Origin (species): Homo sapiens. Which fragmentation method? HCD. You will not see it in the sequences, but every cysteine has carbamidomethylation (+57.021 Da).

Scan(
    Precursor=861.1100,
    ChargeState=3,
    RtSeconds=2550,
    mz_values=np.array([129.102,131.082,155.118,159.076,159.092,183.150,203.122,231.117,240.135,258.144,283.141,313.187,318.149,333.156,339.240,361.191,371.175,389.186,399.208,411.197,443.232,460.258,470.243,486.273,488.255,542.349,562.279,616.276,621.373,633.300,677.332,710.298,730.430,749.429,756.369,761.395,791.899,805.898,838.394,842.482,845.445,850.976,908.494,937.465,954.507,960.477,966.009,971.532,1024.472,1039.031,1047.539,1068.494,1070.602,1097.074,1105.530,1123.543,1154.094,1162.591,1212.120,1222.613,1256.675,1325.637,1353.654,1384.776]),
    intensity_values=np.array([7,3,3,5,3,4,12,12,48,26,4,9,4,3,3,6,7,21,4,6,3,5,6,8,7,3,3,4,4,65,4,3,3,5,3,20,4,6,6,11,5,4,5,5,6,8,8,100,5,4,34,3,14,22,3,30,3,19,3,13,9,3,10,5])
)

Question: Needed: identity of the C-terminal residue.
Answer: Phenylalanine, symbol F.

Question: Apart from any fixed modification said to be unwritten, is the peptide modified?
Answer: No reportable modification.

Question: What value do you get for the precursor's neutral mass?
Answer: Result 2580.308 Da; calc: (m/z − 1.00728) × 3.

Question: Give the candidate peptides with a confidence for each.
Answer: ASVMVYDDTSKKWVPIKPGQQGF
Confidence in the match: 0.99
Also possible: nothing close

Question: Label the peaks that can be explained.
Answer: y9 = 971.532 | y6 = 633.300 | b3-18 = 240.135 | y18^2 = 1047.539 | b3 = 258.144 | y19^2 = 1097.074 | b4 = 389.186 | y7 = 761.395 | y20^2 = 1162.591 | y10 = 1070.602 | int. VM = 231.117 | int. VM-28 = 203.122 | y11 = 1256.675 | y9^2 = 486.273 | y17^2 = 966.009 | b5 = 488.255 | b4-18 = 371.175 | b14^2 = 805.898 | a4 = 361.191 | int. PGQQ = 411.197 | b5-18 = 470.243 | y9-17 = 954.507 | y16^2 = 908.494 | y12 = 1384.776 | b2 = 159.076 | a5 = 460.258 | int. PGQ = 283.141 | int. SVM = 318.149 | y15^2 = 850.976 | int. PIKPGQ = 621.373 | y18-17^2 = 1039.031 | y6-17 = 616.276 | a2 = 131.082 | y21^2 = 1212.120 | int. KKWV = 542.349 | immonium W = 159.092 | y3-18 = 333.156 | b13^2 = 756.369 | int. PIK = 339.240 | b12 = 1325.637

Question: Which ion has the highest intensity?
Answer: Peak at m/z 971.532, assigned y9: the last 9 residues (PIKPGQQGF), charge 1+.

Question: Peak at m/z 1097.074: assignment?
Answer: You are looking at y19^2 at m/z 1097.074, which corresponds to the last 19 residues (VYDDTSKKWVPIKPGQQGF), charge 2+.